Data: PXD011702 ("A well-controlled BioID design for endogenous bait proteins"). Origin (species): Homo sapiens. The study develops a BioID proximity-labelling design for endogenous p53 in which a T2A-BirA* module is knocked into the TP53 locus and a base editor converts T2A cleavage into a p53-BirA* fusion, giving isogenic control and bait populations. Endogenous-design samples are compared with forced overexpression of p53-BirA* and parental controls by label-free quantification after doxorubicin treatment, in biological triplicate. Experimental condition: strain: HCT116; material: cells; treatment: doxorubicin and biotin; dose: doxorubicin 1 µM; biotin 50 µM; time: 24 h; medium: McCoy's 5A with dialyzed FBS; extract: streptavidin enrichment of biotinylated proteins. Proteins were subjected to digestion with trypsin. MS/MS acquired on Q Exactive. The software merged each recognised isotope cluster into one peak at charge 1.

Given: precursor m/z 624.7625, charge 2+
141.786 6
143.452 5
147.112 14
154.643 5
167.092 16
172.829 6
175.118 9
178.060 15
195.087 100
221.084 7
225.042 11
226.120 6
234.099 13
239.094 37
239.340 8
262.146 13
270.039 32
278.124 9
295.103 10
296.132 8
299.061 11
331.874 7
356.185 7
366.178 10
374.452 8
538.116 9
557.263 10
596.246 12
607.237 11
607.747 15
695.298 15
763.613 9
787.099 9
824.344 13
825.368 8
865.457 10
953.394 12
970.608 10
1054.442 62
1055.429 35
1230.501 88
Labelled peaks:
147.112 y1 +K
695.298 y6
824.344 y7 +E
953.394 y8 +E
1054.442 y9 +T
596.246 y10^2+ +H
195.087 b2 +GH
296.132 b3 +T
278.124 b3-18
167.092 a2
Rank 1: GHTEESMTNDK, 99%
Modified residues: none | Elemental formula: C48H77N15O22S | Theoretical neutral mass: 1247.5088 Da | Mass error: +1.3 ppm | Explained intensity: 37% | Backbone bonds with an ion: 6 of 10 | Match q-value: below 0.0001 | Taxon: Homo sapiens | Measured neutral mass: 1247.510 Da | Residues the ladder does not order: S6-D10